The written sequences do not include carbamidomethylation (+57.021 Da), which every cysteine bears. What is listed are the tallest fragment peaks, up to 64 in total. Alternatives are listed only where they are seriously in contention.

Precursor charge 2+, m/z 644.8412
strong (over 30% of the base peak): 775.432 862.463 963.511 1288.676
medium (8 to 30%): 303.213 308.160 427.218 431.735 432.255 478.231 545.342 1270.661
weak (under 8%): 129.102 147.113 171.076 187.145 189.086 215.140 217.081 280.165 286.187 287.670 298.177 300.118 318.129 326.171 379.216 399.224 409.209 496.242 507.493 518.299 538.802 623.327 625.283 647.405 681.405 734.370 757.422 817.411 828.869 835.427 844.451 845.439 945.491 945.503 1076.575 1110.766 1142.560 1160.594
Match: [Gln->pyro-Glu]-QTITSETIERK, probability 99%
Elemental formula: C54H93N15O21; Theoretical neutral mass: 1287.6670 Da; Error: +0.6 ppm; Intensity explained: 87%; Bonds covered: 8 of 10; Order not fixed by the main ion series: Q1-T2, E6-T7
Peak labels:
mz,ion
147.113,y1
303.213,y2
432.255,y3
545.342,y4
775.432,y6
862.463,y7
431.735,y7^2
963.511,y8
538.802,y9^2
326.171,b3
427.218,b4
1142.560,b10
129.102,y1-H2O
286.187,y2-NH3
757.422,y6-H2O
379.216,y6-H2O^2
844.451,y7-H2O
845.439,y7-NH3
945.503,y8-H2O
308.160,b3-H2O
409.209,b4-H2O
496.242,b5-H2O
625.283,b6-H2O
298.177,a3
399.224,a4
1288.676,prec
171.076,TS-H2O internal
187.145,TI-CO internal
189.086,TS internal
215.140,TI internal
217.081,SE internal
300.118,TSE-H2O internal
318.129,TSE internal

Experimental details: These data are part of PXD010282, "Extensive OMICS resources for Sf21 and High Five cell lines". Species in the dataset: Spodoptera frugiperda and Trichoplusia ni. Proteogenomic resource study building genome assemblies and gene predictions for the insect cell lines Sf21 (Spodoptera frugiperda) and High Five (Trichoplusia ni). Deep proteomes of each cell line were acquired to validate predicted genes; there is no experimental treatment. Peptides were produced with trypsin as the protease. Where isotope peaks gave a fragment's charge, it was converted to its singly charged m/z.